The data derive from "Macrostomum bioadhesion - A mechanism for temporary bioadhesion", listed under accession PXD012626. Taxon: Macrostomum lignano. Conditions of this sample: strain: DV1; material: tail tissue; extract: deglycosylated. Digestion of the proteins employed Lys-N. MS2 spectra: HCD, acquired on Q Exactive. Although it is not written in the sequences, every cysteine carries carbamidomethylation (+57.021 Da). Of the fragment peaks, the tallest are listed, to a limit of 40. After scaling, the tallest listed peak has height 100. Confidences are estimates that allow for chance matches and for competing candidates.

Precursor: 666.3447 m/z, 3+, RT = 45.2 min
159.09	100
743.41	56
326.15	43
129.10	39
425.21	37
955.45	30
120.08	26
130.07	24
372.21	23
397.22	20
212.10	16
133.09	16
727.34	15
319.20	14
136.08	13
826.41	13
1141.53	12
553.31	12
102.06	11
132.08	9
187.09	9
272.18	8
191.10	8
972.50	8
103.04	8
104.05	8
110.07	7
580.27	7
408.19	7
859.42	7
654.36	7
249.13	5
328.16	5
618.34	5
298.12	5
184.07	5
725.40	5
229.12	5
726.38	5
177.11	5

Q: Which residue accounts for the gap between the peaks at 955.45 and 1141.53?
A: Peak-to-peak difference 186.08; matches tryptophan (W), residue mass 186.08.

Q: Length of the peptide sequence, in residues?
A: 17 residues in total.

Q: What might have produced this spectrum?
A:
1. KNSSYFVEWIPNNVKTA	99%

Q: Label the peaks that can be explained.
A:
ion	m/z
immonium E	102.06
immonium F	120.08
immonium Y	136.08
immonium W	159.09
y2	191.10
internal-PN	212.10
internal-VE	229.12
y3	319.20
internal-PNN	326.15
internal-NNV	328.16
y7++	372.21
internal-PNNV	425.21
internal-PNNVK	553.31
b5	580.27
internal-PNNVKT	654.36
y7-H2O	725.40
y7-NH3	726.38
b6	727.34
y7	743.41
b7	826.41
b8	955.45
b9	1141.53

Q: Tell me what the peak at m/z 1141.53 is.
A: m/z 1141.53 is due to b9, that is, the first 9 residues (KNSSYFVEW), charge 1+.

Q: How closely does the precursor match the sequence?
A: The m/z should be 666.3424 in theory, so the error is +3.4 ppm.

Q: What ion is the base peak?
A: It is immonium W at m/z 159.09: the immonium ion of tryptophan.